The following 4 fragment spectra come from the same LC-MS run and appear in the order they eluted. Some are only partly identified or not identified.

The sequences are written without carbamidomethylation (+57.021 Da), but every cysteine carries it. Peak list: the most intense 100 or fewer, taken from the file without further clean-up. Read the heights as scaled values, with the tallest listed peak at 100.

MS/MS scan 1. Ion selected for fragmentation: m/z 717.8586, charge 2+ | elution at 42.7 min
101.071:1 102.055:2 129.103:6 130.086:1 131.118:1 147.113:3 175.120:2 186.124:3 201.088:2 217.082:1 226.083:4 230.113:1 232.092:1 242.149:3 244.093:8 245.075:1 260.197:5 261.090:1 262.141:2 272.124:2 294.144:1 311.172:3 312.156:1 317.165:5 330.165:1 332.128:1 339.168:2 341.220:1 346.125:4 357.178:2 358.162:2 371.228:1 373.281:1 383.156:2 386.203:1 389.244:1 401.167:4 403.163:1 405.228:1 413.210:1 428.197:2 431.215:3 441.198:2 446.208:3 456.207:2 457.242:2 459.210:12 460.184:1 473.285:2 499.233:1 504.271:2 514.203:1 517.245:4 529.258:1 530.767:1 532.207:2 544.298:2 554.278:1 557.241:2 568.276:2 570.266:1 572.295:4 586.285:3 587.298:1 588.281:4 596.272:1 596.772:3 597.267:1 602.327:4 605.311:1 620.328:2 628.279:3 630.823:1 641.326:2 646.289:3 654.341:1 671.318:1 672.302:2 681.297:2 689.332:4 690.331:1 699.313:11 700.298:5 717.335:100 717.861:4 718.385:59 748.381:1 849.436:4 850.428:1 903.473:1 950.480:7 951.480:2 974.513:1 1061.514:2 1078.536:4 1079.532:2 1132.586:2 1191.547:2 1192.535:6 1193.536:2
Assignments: 101.071 -> imm(Q); 102.055 -> a1; 129.103 -> y1-H2O; 130.086 -> y1-NH3; 147.113 -> y1; 226.083 -> b2-H2O; 244.093 -> b2; 262.141 -> y2; 339.168 -> b3-H2O; 357.178 -> b3; 457.242 -> int(NIQT); 530.767 -> y10-H2O(2+); 568.276 -> b5-H2O; 586.285 -> b5; 620.328 -> y6; 717.861 -> precursor(2+); 748.381 -> y7; 849.436 -> y8; 950.480 -> y9; 951.480 -> y9 isotope; 1061.514 -> y10-NH3; 1078.536 -> y10; 1079.532 -> y10 isotope
Likeliest peptide: ENIQTTQSTAVDK
Certainty: 99%
Molecular formula: C58H99N17O25; Monoisotopic mass: 1433.6998 Da; Share of listed intensity explained: 17%; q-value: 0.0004; Source protein: SR-related CTD associated factor 8 (SCAF8, A0A8V0XSV1); Residues: 615-627

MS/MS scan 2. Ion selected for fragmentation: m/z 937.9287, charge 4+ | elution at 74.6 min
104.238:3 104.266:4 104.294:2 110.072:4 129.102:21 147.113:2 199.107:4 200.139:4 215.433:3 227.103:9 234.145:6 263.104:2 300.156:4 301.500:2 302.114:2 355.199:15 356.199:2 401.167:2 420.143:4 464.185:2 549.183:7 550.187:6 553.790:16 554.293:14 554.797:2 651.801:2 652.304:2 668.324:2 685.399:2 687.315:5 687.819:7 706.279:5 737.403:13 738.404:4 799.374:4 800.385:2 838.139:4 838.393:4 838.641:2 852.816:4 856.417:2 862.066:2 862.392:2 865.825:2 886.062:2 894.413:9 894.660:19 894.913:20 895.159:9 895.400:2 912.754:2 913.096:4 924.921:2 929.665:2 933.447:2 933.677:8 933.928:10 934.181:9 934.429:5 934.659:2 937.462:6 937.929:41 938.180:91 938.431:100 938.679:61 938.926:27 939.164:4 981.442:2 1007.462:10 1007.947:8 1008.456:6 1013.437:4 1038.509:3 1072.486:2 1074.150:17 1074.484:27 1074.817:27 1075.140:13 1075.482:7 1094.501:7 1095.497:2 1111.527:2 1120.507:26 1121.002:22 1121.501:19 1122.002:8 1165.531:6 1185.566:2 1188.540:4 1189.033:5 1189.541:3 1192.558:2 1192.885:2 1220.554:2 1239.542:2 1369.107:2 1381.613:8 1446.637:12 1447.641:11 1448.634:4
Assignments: 110.072 -> imm(H); 129.102 -> y1-H2O; 147.113 -> y1; 234.145 -> y2; 300.156 -> int(EGL); 355.199 -> int(PEK); 356.199 -> int(PEK) isotope; 401.167 -> b4; 651.801 -> y12(2+); 652.304 -> y12(2+) isotope; 687.315 -> y13(2+); 687.819 -> y13(2+) isotope; 862.066 -> b24(3+); 894.413 -> y17(2+); 912.754 -> y26(3+); 913.096 -> y26(3+) isotope; 933.677 -> precursor-NH3(4+); 933.928 -> precursor-NH3(4+) isotope; 934.181 -> precursor-NH3(4+) 2nd isotope; 934.429 -> precursor-NH3(4+) 3rd isotope; 937.929 -> precursor(4+); 938.180 -> precursor(4+) isotope; 938.431 -> precursor(4+) 2nd isotope; 938.679 -> precursor(4+) 3rd isotope; 981.442 -> b18(2+); 1007.462 -> y9; 1013.437 -> b9; 1074.150 -> y30(3+); 1074.484 -> y30(3+) isotope; 1074.817 -> y30(3+) 2nd isotope; 1094.501 -> y10; 1095.497 -> y10 isotope; 1120.507 -> y21(2+); 1121.002 -> y21(2+) isotope; 1121.501 -> y21(2+) 2nd isotope; 1122.002 -> y21(2+) 3rd isotope; 1165.531 -> y11; 1188.540 -> b22(2+); 1189.033 -> b22(2+) isotope; 1189.541 -> b22(2+) 2nd isotope; 1239.542 -> b11; 1381.613 -> b13
Likeliest peptide: SSPEKPEEEPEAAKPEPEGLEDAHASNLENSSESK
Certainty: 99%
Molecular formula: C155H242N42O66; Monoisotopic mass: 3747.6871 Da; Share of listed intensity explained: 66%; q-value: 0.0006; Source protein: Remodeling and spacing factor 1 (RSF1, A0A8V0XDX9); Residues: 670-704

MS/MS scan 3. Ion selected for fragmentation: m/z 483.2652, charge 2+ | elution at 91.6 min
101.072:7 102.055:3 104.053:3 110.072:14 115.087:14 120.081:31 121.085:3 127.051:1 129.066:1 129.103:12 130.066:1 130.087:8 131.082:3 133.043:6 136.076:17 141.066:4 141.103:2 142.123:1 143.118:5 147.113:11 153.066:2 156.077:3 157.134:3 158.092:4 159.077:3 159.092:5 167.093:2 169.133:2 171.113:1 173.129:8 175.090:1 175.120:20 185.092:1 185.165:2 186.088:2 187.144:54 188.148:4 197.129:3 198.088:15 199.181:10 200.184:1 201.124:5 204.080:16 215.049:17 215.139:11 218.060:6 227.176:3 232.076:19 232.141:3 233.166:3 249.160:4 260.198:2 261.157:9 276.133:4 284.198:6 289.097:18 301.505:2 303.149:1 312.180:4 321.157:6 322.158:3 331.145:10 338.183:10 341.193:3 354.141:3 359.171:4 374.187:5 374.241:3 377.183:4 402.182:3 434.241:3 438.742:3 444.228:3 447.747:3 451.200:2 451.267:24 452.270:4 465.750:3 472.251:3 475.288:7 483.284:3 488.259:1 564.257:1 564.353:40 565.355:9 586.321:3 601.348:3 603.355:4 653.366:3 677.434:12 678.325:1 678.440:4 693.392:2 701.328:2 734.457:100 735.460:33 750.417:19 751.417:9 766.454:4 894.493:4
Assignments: 133.043 -> imm(C(cam)); 136.076 -> imm(Y); 143.118 -> int(GL-CO); 158.092 -> y1-NH3; 171.113 -> int(GL); 175.120 -> y1; 199.181 -> int(LI-CO); 200.184 -> int(LI-CO) isotope; 204.080 -> a2; 218.060 -> int(CG); 227.176 -> int(LI); 232.076 -> b2; 284.198 -> int(GLI); 289.097 -> b3; 321.157 -> y2-NH3; 322.158 -> y2-NH3 isotope; 331.145 -> int(CGL); 338.183 -> y2; 374.187 -> a4; 402.182 -> b4; 434.241 -> y3-NH3; 444.228 -> int(CGLI); 447.747 -> y7(2+); 451.267 -> y3; 452.270 -> y3 isotope; 564.353 -> y4; 565.355 -> y4 isotope; 677.434 -> y5; 678.440 -> y5 isotope; 734.457 -> y6; 735.460 -> y6 isotope; 894.493 -> y7
Likeliest peptide: ACGLIIYR
Certainty: 50%
Other contenders: ACGLLLYR 50%
The sequence fits with Ile and with Leu.

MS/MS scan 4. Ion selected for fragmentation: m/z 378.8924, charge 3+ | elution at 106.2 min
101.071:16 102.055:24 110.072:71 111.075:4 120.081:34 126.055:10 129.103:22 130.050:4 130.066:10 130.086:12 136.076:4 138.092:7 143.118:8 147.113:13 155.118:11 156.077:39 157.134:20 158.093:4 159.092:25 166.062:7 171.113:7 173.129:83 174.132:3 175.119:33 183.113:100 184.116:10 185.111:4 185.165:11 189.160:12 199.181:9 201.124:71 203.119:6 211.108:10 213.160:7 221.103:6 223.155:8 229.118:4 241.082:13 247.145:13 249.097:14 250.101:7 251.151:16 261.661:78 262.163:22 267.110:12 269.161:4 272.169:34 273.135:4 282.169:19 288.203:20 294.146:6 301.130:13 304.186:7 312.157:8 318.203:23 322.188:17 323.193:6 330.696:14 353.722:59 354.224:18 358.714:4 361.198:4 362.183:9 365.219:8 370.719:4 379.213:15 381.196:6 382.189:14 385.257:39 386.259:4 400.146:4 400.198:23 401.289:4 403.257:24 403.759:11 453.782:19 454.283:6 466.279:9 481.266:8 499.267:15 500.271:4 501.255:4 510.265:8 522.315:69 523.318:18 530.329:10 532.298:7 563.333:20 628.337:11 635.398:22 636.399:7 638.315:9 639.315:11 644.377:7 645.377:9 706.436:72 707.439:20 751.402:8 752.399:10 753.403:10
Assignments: 102.055 -> a1; 110.072 -> imm(H); 111.075 -> imm(H) isotope; 143.118 -> int(VA-CO); 158.093 -> y1-NH3; 171.113 -> int(VA); 175.119 -> y1; 201.124 -> a2; 211.108 -> b2-H2O; 223.155 -> int(IH-CO); 229.118 -> b2; 251.151 -> int(IH); 261.661 -> y4(2+); 262.163 -> y4(2+) isotope; 272.169 -> y2; 312.157 -> b3-H2O; 318.203 -> y5(2+); 322.188 -> int(AIH); 323.193 -> int(AIH) isotope; 353.722 -> y6(2+); 354.224 -> y6(2+) isotope; 385.257 -> y3; 386.259 -> y3 isotope; 403.257 -> y7(2+); 403.759 -> y7(2+) isotope; 453.782 -> y8(2+); 454.283 -> y8(2+) isotope; 522.315 -> y4; 523.318 -> y4 isotope; 635.398 -> y5; 636.399 -> y5 isotope; 706.436 -> y6; 707.439 -> y6 isotope
Likeliest peptide: EVTVAIHLPR
Certainty: 99%
Molecular formula: C51H87N15O14; Monoisotopic mass: 1133.6557 Da; Share of listed intensity explained: 49%; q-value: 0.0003; Source protein: AlkB homolog 4, lysine demethylase (ALKBH4, A0A8V1AJG2); Residues: 244-253

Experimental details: Conditions of this sample: organism: Gallus gallus; fraction: high-pH fraction 7. Digestion: trypsin. Mass spectrometer: Q Exactive. Fragmentation method: HCD.